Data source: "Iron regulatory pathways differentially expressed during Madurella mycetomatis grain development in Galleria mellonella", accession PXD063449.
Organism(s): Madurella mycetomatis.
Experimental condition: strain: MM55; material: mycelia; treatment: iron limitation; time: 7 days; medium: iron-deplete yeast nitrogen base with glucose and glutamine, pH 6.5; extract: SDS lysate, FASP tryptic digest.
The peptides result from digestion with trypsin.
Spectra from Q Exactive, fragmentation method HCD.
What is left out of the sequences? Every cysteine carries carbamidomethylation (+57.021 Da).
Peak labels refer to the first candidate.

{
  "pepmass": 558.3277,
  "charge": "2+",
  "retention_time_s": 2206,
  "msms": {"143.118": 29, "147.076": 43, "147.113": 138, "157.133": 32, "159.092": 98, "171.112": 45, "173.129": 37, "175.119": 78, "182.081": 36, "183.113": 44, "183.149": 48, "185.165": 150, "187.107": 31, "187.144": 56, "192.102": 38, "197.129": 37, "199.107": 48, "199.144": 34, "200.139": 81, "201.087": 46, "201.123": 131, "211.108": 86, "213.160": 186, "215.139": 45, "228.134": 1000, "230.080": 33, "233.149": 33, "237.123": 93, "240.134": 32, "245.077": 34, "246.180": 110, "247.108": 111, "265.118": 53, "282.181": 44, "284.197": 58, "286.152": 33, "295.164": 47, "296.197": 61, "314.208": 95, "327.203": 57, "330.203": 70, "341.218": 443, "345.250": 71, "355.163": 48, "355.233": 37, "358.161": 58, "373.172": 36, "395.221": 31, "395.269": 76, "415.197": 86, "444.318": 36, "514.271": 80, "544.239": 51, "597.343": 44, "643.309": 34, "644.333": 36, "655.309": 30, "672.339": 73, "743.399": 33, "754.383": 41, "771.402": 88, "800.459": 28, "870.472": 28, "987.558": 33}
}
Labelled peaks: y(1) +K 147.11; y(2) +V 246.18; y(3) +V 345.25; y(4) +V 444.32; y(8) 987.56; b(3) +KED 373.17; b(5) +LW 672.34; b(6) +V 771.40; b(7) +V 870.47; b(2)-H2O 240.13; b(3)-H2O 355.16; b(5)-NH3 655.31; b(6)-NH3 754.38; immonium W 159.09
Best hit: KEDLWVVVK
Conf.: very strong
Runners-up: none found
Formula: C53H86N12O14
Monoisotopic mass: 1114.6386 Da
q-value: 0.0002
Taxon: Madurella mycetomatis
Stretches of unproven order: E2-D3, L4-W5